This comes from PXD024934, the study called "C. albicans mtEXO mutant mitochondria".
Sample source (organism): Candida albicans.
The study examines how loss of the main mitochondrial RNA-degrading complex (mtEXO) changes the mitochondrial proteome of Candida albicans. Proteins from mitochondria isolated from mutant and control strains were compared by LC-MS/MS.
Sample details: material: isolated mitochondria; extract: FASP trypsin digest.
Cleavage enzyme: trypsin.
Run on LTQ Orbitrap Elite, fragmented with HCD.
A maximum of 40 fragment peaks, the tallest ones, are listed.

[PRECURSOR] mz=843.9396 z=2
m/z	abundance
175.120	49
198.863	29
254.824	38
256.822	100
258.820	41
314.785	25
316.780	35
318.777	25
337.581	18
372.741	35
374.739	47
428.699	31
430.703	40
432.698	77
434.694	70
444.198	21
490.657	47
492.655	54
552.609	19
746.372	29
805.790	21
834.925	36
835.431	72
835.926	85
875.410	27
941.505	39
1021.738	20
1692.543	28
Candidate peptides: {"RLHSHDEKPPVSER": "60%", "something unlisted": "40%"}
Measured neutral mass: 1685.865 Da
Fragment matches:
175.12  y1
746.37  b6
834.93  parent-H2O++
835.43  parent-NH3++
835.93  parent-NH3++ M+1
875.41  b7
941.51  y8